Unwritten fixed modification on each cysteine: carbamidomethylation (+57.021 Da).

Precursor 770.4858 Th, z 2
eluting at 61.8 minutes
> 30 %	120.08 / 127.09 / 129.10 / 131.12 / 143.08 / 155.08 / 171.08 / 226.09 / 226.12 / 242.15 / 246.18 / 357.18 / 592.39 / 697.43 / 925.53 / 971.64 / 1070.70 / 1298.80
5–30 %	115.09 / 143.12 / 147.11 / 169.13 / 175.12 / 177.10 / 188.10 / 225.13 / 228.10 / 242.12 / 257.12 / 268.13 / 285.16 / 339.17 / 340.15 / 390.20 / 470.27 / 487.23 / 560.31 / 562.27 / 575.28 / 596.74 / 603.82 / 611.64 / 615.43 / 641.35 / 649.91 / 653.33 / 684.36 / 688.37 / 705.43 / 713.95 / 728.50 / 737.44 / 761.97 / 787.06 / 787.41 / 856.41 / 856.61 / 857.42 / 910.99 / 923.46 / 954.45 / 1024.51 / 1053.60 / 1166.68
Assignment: LQDLVDKLQLKVK, good
PTMs: none
Chemical formula: C70H126N18O20
Theoretical neutral mass: 1538.9396 Da
Error: +11.3 ppm
Share of listed intensity explained: 42%
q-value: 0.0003
Precursor neutral mass: 1538.957 Da
Ion assignments:
| m/z | ion |
|---|---|
| 147.11 | y1 |
| 246.18 | y2 |
| 615.43 | y5 |
| 728.50 | y6 |
| 856.61 | y7 |
| 1070.70 | y9 |
| 592.39 | y10^2 |
| 1298.80 | y11 |
| 649.91 | y11^2 |
| 242.15 | b2 |
| 357.18 | b3 |
| 470.27 | b4 |
| 684.36 | b6 |
| 1053.60 | b9 |
| 1166.68 | b10 |
| 697.43 | b12^2 |
| 129.10 | y1-H2O |
| 705.43 | y12-NH3^2 |
| 225.13 | b2-NH3 |
| 339.17 | b3-H2O |
| 340.15 | b3-NH3 |
| 761.97 | parent-NH3^2 |

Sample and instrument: The study's record names Anolis carolinensis and Pogona vitticeps. Experimental condition: material: back skin. Proteins were proteolysed with trypsin. Recorded with HCD fragmentation (instrument: Orbitrap Exploris 480).